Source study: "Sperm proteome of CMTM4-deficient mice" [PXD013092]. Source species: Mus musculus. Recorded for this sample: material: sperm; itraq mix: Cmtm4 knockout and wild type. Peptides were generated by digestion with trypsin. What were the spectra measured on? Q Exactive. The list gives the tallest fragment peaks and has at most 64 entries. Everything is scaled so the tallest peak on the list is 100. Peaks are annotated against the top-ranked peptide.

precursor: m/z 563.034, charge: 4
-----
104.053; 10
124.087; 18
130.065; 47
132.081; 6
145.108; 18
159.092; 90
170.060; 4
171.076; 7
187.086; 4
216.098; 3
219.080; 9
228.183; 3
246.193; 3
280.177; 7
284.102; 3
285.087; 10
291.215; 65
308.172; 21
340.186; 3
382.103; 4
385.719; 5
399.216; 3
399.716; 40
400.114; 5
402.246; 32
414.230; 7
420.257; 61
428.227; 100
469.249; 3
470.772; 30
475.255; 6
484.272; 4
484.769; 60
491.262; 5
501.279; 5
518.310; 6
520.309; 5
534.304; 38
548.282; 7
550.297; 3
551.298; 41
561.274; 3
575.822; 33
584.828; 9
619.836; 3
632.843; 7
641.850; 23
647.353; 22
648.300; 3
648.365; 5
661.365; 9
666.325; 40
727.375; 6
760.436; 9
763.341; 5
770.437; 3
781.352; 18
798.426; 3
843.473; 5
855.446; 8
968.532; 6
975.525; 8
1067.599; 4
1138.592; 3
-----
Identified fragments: 291.215 = y1 +K[iTRAQ4plex], 420.257 = y2 +E, 551.298 = y3 +M, 666.325 = y4 +D, 781.352 = y5 +D, 648.300 = y9++, 308.172 = b1 +[iTRAQ4plex]-Y, 518.310 = b3 +PI, 647.353 = b4 +E, 1067.599 = b8, 534.304 = b8++, 584.828 = b9++ +T, 641.850 = b10++ +N, 402.246 = y2-H2O, 763.341 = y5-H2O, 575.822 = b9-H2O++, 632.843 = b10-H2O++, 280.177 = a1, 216.098 = int. TN, 340.186 = int. PIE, 104.053 = Imm-M, 159.092 = Imm-W, 145.108 = intact tag
Call: [iTRAQ4plex]-YPIEHGIITNWDDMEK[iTRAQ4plex]
Match confidence: secure
Modifications: an iTRAQ 4-plex tag on the N-terminus and an iTRAQ 4-plex tag on K16; Chemical formula: C96[13C]6H153N23[15N]2O30S; Calculated monoisotopic mass: 2248.1078 Da; Neutral mass: 2248.107 Da; Residues the ladder does not order: P2-I3, H5-I7